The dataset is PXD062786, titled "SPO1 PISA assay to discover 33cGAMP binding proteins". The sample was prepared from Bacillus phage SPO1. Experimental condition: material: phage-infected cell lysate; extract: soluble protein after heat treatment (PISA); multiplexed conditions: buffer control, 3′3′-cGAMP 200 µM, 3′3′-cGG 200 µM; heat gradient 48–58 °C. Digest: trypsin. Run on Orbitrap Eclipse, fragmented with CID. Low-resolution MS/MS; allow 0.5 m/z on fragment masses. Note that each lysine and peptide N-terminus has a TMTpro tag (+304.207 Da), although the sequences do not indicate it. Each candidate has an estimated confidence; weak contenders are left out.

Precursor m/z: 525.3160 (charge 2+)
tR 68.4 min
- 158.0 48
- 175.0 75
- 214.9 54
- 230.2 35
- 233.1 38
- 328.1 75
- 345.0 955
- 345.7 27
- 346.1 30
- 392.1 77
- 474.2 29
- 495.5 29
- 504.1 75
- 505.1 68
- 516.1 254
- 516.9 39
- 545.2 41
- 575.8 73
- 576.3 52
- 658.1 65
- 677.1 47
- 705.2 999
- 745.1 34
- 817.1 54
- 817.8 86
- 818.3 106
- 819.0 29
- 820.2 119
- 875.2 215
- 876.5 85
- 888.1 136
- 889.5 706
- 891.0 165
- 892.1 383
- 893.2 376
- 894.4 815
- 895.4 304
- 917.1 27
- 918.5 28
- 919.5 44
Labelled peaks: 175.0 y1; 345.0 y3; 474.2 y4; 545.2 y5; 658.1 y6; 392.1 b1; 576.3 b3; 705.2 b4; 818.3 b5; 875.2 b6; 158.0 y1-17; 214.9 y2-17; 328.1 y3-17; 516.1 prec-18^2
Proposed peptides:
1. SLAELGR (prob. 99%)
Mass error: -2.6 ppm; Intensity explained: 44%; Bonds covered: 6 of 6; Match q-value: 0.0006